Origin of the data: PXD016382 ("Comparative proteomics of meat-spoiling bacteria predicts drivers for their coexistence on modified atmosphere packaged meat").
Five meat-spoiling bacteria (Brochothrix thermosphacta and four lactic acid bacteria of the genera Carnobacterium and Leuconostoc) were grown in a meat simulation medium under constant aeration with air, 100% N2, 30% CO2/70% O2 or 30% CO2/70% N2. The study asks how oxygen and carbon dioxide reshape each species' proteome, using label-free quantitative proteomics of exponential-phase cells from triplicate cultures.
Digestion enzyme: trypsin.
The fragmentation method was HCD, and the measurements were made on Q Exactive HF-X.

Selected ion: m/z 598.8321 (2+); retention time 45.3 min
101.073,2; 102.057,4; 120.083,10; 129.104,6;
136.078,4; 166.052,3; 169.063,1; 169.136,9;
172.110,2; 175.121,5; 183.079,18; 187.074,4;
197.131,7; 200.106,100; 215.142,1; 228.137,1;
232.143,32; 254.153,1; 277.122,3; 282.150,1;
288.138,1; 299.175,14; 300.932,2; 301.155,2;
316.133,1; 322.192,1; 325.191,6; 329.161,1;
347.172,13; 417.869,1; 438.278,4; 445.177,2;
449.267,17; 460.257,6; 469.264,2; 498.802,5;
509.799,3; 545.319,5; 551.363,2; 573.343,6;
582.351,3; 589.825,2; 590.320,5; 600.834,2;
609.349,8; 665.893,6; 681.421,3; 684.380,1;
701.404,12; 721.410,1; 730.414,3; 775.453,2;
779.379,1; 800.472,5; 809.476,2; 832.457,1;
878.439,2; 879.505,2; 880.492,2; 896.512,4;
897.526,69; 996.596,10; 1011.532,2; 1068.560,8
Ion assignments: y1 +R = 175.121, y2 +F = 322.192, y3 +F = 469.264, y4 +L = 582.351, y5 +V = 681.421, y6 +Q = 809.476, y7 +S = 896.512, y8 +D = 1011.532, y9 +G = 1068.560, b3 +KGD = 301.155, prec-H2O(2+) = 589.825, prec-NH3(2+) = 590.320, immonium Q = 101.073, immonium F = 120.083
Candidates:
1. KGDSQVLFFR (good, 90%)
Modified residues: none
Calculated monoisotopic mass: 1195.6350 Da
Precursor error: +12.3 ppm
Backbone bonds with an ion: 9 of 9
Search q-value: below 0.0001
Neutral mass: 1195.650 Da